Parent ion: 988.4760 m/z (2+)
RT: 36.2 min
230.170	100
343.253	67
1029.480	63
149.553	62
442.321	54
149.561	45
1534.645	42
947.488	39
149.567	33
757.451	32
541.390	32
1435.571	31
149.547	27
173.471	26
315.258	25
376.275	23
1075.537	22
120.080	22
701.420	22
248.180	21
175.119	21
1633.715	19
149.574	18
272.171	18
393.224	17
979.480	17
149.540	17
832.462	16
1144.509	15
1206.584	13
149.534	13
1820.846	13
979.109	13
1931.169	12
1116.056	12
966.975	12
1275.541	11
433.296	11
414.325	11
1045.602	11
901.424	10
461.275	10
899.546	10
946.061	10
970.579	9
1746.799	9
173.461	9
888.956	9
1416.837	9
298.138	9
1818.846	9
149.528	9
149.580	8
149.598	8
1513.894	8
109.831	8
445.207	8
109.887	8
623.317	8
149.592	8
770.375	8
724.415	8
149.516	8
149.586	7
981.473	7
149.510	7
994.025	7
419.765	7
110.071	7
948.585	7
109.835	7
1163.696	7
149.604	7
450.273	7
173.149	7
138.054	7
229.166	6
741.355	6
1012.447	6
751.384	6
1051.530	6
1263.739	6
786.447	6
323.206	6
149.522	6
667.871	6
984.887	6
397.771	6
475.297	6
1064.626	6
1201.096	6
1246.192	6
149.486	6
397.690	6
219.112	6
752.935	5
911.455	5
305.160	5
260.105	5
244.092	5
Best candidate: (+229.16)-LVVC(+57.02)MDQMFTEAFR
Chance of being right: 90%
Molecular formula: C84[13C]4H139N20[15N]O24S3
Theoretical neutral mass: 1974.9569 Da
From protein: Putative exocyst complex component sec3 protein (CTHT_0043330, G0S8T7)
Residues: 826-839
Observed mass: 1974.937 Da
Order not fixed by the main ion series: T10-E11, A12-F13
What each peak is: 230.170: intact tag | 343.253: b1 | 1029.480: y8 | 442.321: b2 | 1534.645: y12 | 947.488: b6 | 541.390: b3 | 1435.571: y11 | 315.258: a1 | 1075.537: b7 | 120.080: imm. F | 701.420: b4 | 175.119: y1 | 1633.715: y13 | 393.224: y3 | 979.480: prec-H2O++ | 832.462: b5 | 1144.509: y9 | 1206.584: b8 | 1275.541: y10 | 414.325: a2 | 901.424: y7 | 623.317: y5 | 770.375: y6 | 1012.447: y8-NH3 | 305.160: y2-NH3

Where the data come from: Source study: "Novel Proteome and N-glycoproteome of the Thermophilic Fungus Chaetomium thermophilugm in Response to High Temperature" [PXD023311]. In terms of species, the sample is from Thermochaetoides thermophila. Sample conditions: strain: CGMCC 3.17990; material: mycelium; medium: CCM medium; time: 3 days growth; temperature: 30, 50 and 55 °C mixed in one TMT set; fraction: 17. Proteolytic enzyme: trypsin. Which instrument and fragmentation? Q Exactive Plus and HCD.